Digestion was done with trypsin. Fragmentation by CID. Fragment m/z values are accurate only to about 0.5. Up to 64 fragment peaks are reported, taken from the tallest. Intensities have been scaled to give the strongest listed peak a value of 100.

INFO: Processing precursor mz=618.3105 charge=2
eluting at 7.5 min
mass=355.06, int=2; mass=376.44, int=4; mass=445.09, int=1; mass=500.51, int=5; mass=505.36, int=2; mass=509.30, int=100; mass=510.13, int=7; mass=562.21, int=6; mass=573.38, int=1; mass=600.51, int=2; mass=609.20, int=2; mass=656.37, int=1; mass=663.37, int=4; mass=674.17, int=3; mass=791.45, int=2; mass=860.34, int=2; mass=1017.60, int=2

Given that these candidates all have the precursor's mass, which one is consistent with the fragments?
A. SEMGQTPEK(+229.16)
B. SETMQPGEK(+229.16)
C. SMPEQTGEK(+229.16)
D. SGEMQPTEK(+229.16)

C fits best.

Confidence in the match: near certain
Peak assignments:
  376.44 y1
  505.36 y2
  562.21 y3
  663.37 y4
  509.30 y7++
  674.17 b6
  860.34 b8
  500.51 y7-H2O++